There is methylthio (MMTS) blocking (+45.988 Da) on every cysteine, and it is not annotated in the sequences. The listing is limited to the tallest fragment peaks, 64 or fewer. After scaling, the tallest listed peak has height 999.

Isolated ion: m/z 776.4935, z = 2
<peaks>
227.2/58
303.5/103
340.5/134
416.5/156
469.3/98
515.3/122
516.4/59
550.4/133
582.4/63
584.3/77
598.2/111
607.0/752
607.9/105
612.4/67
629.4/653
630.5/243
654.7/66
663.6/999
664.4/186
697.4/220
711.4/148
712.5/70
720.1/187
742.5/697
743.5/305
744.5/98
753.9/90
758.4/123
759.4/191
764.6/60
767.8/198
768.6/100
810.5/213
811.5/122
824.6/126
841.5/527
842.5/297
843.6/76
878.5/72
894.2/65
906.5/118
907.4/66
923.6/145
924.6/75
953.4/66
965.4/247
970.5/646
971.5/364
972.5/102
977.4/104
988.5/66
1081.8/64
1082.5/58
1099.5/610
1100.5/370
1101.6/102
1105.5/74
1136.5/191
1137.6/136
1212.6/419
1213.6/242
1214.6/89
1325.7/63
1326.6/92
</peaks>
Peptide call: LLILEEVLNVIKR (0.99)
Mods: none; Molecular formula: C72H130N18O19; Calculated monoisotopic mass: 1550.9760 Da; Intensity explained: 71%; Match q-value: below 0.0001; Organism: Bemisia tabaci; Measured neutral mass: 1550.972 Da
Peaks accounted for:
b2	227.2
y4	515.3
y9++	550.4
b5	582.4
y10++	607.0
y5-NH3	612.4
y5	629.4
y5 iso1	630.5
y11++	663.6
b6	711.4
b6 iso1	712.5
y12++	720.1
y6	742.5
y6 iso1	743.5
prec-H2O++	767.8
b7	810.5
b7 iso1	811.5
y7-NH3	824.6
y7	841.5
y7 iso1	842.5
b8	923.6
b8 iso1	924.6
y8-NH3	953.4
y8	970.5
y8 iso1	971.5
y9-NH3	1082.5
y9	1099.5
y9 iso1	1100.5
y10	1212.6
y10 iso1	1213.6
y11	1325.7

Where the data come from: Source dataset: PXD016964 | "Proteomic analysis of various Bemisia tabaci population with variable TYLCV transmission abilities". Organism of origin: Bemisia tabaci. Recorded for this sample: material: whole adult insects; medium: cotton seedlings. The digestion used trypsin. Mass spectrometer used: LTQ Orbitrap Velos. Expect fragment mass errors of up to 0.5 m/z.